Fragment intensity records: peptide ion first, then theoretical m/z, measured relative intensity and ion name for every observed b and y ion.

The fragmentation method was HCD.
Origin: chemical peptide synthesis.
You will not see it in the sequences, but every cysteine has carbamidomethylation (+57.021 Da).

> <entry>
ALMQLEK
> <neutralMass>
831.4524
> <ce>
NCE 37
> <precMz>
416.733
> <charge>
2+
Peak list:
147.1128 [0.79] "y1+"
185.1284 [0.54] "b2+"
259.1526 [0.06] "y4++"
276.1554 [0.67] "y2+"
381.2149 [0.01] "y6++"
389.2395 [1.00] "y3+"
517.2980 [0.31] "y4+"
648.3385 [0.97] "y5+"
761.4226 [0.09] "y6+"

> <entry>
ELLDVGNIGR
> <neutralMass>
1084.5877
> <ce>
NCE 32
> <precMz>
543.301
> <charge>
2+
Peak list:
175.1190 [0.04] "y1+"
232.1404 [0.11] "y2+"
243.1339 [0.39] "b2+"
308.1823 [0.02] "y6++"
345.2245 [0.06] "y3+"
356.2180 [0.02] "b3+"
365.6957 [0.01] "y7++"
422.2378 [0.01] "y8++"
459.2674 [0.08] "y4+"
471.2449 [0.05] "b4+"
516.2889 [1.00] "y5+"
570.3134 [0.01] "b5+"
615.3573 [0.58] "y6+"
627.3348 [0.01] "b6+"
730.3842 [0.79] "y7+"
741.3777 [0.01] "b7+"
843.4683 [0.47] "y8+"
854.4618 [0.01] "b8+"
956.5524 [0.01] "y9+"

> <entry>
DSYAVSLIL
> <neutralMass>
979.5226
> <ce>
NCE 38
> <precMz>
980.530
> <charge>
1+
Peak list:
203.0663 [0.13] "b2+"
245.1860 [0.07] "y2+"
366.1296 [1.00] "b3+"
437.1667 [0.77] "b4+"
536.2351 [0.07] "b5+"
623.2672 [0.03] "b6+"